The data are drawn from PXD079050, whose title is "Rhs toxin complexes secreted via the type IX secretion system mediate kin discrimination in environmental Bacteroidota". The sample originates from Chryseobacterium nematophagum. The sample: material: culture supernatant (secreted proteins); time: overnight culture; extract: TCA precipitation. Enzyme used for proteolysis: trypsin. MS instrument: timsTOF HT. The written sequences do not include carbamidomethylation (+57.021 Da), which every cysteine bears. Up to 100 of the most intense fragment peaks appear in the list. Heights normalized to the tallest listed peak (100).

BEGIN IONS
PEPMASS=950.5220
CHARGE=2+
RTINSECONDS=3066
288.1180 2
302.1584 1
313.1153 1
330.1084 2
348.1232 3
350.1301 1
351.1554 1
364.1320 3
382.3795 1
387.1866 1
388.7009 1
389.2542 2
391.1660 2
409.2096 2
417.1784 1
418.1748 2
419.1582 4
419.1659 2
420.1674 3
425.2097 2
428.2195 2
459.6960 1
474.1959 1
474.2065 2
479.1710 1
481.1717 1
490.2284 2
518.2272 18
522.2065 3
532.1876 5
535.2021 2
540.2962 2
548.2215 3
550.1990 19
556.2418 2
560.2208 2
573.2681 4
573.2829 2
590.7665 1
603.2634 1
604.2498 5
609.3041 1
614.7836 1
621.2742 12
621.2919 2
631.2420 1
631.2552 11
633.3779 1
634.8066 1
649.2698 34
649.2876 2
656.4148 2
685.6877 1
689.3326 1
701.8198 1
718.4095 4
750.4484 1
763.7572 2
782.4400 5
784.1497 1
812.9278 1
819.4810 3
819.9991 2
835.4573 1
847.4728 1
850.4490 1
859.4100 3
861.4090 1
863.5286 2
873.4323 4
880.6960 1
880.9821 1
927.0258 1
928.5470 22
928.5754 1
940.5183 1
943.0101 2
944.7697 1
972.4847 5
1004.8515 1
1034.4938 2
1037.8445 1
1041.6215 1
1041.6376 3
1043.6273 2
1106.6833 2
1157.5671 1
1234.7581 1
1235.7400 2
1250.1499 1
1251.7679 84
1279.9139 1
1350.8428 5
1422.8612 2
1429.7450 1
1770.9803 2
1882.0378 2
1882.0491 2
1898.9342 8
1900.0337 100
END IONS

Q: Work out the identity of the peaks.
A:
- internal-TDA, 288.12
- internal-MTD, 348.12
- b3+, 364.13
- internal-TDAV, 387.19
- y3+, 389.25
- internal-MTDA, 419.16
- b4+, 479.17
- a5+, 522.21
- b5-H2O+, 532.19
- b5+, 550.20
- a6+, 621.27
- b6-H2O+, 631.26
- b6+, 649.27
- y6+, 718.41
- y15++, 819.48
- b8+, 859.41
- y8+, 928.55
- b9+, 972.48
- y9+, 1041.64
- y11-NH3+, 1234.76
- y11+, 1251.77
- y12+, 1350.84
- prec+, 1900.03

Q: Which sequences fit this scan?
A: MMTDAVPLLPISEINKK - 0.99

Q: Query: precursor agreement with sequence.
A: Error +4.5 ppm vs. calculated m/z 950.5177.

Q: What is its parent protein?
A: Trehalase (D1632_16385, A0A3M7L5B2), residues 28 to 44.